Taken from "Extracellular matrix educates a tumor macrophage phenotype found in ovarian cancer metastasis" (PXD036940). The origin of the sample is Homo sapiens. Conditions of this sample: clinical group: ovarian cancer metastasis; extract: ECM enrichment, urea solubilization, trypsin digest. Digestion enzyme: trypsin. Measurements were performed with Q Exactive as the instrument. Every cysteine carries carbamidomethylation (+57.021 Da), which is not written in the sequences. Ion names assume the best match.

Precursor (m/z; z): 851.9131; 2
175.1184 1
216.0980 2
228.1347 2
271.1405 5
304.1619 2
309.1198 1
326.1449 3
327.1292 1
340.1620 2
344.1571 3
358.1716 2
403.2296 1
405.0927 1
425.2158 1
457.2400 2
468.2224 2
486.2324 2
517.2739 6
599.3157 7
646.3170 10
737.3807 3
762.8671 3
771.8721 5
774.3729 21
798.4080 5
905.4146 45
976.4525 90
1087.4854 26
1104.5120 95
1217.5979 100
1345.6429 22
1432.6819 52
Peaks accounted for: 175.12 = y1 +R, 304.16 = y2 +E, 403.23 = y3 +V, 517.27 = y4 +N, 646.32 = y5 +E, 774.37 = y6 +Q, 905.41 = y7 +M, 976.45 = y8 +A, 1104.51 = y9 +Q, 1217.60 = y10 +L, 1345.64 = y11 +Q, 1432.68 = y12 +S, 271.14 = b2 +[Carbamyl]-VQ, 358.17 = b3 +S, 486.23 = b4 +Q, 599.32 = b5 +L, 798.41 = b7 +QA, 1087.49 = y9-NH3, 771.87 = y13-H2O^2, 340.16 = b3-H2O, 468.22 = b4-H2O, 216.10 = int(QS), 326.14 = int(QSQ-H2O), 344.16 = int(QSQ), 457.24 = int(QSQL)
Peptide candidates:
1. [Carbamyl]-VQSQLQAMQENVER [0.85]
2. anything else [0.15]
Modifications: carbamylation on the N-terminus; Molecular formula: C68H115N23O26S; Theoretical neutral mass: 1701.8104 Da; Cleavages seen: 12 of 13; Protein match: Laminin subunit alpha-5 (LAMA5, O15230); Taxon: Homo sapiens; Precursor neutral mass: 1701.812 Da; Order not fixed by the main ion series: V1-Q2